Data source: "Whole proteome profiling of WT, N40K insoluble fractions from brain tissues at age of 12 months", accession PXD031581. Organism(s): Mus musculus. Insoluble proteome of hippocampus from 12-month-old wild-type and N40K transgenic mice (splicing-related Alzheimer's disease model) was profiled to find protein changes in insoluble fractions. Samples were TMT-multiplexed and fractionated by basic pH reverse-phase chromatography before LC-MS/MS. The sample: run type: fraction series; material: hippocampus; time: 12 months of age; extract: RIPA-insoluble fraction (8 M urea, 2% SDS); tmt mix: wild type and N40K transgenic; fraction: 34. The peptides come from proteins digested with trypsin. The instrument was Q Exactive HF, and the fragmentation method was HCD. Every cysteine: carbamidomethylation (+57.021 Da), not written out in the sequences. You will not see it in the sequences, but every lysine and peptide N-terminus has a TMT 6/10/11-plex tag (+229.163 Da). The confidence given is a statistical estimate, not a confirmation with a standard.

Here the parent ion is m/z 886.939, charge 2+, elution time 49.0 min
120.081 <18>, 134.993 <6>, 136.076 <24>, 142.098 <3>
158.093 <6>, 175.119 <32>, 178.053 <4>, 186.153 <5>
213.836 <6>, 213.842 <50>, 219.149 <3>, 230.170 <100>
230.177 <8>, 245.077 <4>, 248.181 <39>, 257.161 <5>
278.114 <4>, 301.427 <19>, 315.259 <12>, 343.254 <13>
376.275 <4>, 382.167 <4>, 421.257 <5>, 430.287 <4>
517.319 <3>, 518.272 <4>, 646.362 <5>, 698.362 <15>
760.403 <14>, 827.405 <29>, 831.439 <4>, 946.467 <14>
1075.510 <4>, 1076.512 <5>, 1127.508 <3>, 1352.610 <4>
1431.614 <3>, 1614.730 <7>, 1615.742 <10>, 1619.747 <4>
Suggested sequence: LSSENADEYNFVR
Match confidence: 99%
Mods: only the fixed ones | Molecular formula: C74[13C]4H118N19[15N]O27 | Calculated mass: 1771.8580 Da | Neutral mass: 1771.863 Da | Residues the ladder does not order: Y9-N10, F11-V12
Fragment assignments:
120.081 <18> <imm(F)>, 134.993 <6> <n/a>, 136.076 <24> <imm(Y)>, 142.098 <3> <n/a>
158.093 <6> <y1-NH3>, 175.119 <32> <y1>, 178.053 <4> <n/a>, 186.153 <5> <n/a>
213.836 <6> <n/a>, 213.842 <50> <n/a>, 219.149 <3> <n/a>, 230.170 <100> <whole tag>
230.177 <8> <n/a>, 245.077 <4> <internal DE>, 248.181 <39> <n/a>, 257.161 <5> <y2-NH3>
278.114 <4> <internal YN>, 301.427 <19> <n/a>, 315.259 <12> <a1>, 343.254 <13> <b1>
376.275 <4> <n/a>, 382.167 <4> <n/a>, 421.257 <5> <y3>, 430.287 <4> <b2>
517.319 <3> <b3>, 518.272 <4> <y4-NH3>, 646.362 <5> <b4>, 698.362 <15> <y5>
760.403 <14> <b5>, 827.405 <29> <y6>, 831.439 <4> <b6>, 946.467 <14> <b7>
1075.510 <4> <b8>, 1076.512 <5> <b8 M+1>, 1127.508 <3> <y9>, 1352.610 <4> <b10>
1431.614 <3> <n/a>, 1614.730 <7> <n/a>, 1615.742 <10> <n/a>, 1619.747 <4> <n/a>